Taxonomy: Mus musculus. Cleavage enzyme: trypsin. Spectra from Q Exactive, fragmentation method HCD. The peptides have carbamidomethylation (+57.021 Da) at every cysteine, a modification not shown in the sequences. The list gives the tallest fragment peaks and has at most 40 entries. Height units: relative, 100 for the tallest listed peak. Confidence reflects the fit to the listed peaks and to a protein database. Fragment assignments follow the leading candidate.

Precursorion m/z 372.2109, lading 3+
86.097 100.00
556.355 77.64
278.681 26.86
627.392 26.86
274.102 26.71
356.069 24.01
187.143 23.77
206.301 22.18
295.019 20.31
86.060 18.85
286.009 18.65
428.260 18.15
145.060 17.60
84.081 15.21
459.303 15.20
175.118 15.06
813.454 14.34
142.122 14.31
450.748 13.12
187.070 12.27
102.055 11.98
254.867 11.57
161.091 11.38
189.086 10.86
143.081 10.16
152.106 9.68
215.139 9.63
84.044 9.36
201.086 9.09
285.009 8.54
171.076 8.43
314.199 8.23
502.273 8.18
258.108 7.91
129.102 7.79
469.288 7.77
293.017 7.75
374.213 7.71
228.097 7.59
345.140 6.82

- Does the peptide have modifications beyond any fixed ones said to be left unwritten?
  Modifications to report: none.

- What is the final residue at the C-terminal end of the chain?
  Lysine, written K.

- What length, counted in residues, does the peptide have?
  Peptide length = 11 residues.

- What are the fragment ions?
  459.303 (y_4) | 556.355 (y_5 +P) | 278.681 (y_5^2) | 627.392 (y_6 +A) | 314.199 (y_6^2) | 813.454 (y_8 +GE) | 450.748 (y_9^2 +S) | 215.139 (b_2 +LT) | 129.102 (y_1-H2O) | 187.143 (a_2) | 145.060 (SG internal) | 161.091 (TS-CO internal) | 171.076 (TS-H2O internal) | 187.070 (GE internal) | 189.086 (TS internal) | 201.086 (EA internal) | 258.108 (GEA internal) | 274.102 (SGE internal) | 345.140 (SGEA internal) | 84.044 (Imm-E-H2O) | 84.081 (Imm-K-NH3) | 86.097 (Imm-L/I) | 102.055 (Imm-E)

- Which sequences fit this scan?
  {"LTSGEAPGVRK": "99%"}

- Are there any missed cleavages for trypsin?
  Number missed: 1, directly after R10.

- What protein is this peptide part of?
  Titin (Ttn, A2ASS6), residues 32316 to 32326.

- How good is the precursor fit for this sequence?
  -3.0 ppm, based on a calculated m/z of 372.2120.

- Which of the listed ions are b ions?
  b2.